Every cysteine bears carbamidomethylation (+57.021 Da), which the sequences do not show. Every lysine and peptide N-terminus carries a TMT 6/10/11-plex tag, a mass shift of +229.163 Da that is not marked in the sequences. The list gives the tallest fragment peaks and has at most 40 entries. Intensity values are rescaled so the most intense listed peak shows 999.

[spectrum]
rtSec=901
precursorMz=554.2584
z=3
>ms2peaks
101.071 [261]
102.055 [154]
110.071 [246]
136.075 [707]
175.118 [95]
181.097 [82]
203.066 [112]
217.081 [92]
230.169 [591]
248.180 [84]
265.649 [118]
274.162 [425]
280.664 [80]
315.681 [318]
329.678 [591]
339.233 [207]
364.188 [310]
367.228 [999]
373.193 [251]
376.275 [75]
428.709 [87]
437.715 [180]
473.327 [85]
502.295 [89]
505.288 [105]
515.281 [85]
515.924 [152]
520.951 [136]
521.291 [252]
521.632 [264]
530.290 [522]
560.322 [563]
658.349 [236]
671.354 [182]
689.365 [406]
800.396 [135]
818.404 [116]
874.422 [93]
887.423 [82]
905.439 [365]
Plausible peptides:
1. HYQSEEKS[+79.9663]D (0.99)
Molecular formula: C62[13C]8H108N15[15N]2O27P; Monoisotopic mass: 1659.7547 Da; Precursor error: -0.8 ppm; Cleavages seen: 5 of 8; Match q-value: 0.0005; Protein: General transcription factor IIF subunit 2 (gtf2f2a, B8JHR3); Residues: 257-265; Species: Danio rerio; Observed mass: 1659.753 Da
Ions assigned:
- 367.228: b1
- 530.290: b2
- 265.649: b2²⁺
- 658.349: b3
- 329.678: b3²⁺
- 373.193: b4²⁺
- 874.422: b5
- 437.715: b5²⁺
- 203.066: y2-H3PO4
- 560.322: y3-H3PO4
- 280.664: y3-H3PO4²⁺
- 689.365: y4-H3PO4
- 818.404: y5-H3PO4
- 905.439: y6-H3PO4
- 364.188: b4-H2O²⁺
- 428.709: b5-H2O²⁺
- 339.233: a1
- 502.295: a2
- 217.081: internal-SE
- 101.071: Q immonium
- 102.055: E immonium
- 110.071: H immonium
- 136.075: Y immonium
- 230.169: whole tag

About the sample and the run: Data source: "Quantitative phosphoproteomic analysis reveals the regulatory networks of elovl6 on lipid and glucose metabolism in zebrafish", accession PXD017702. Sample: Danio rerio. Recorded for this sample: material: liver; extract: IMAC phosphopeptide enrichment; tmt mix: wild type and elovl6 knockout livers. Enzyme used for proteolysis: trypsin. How were the spectra acquired? On Q Exactive Plus, using HCD.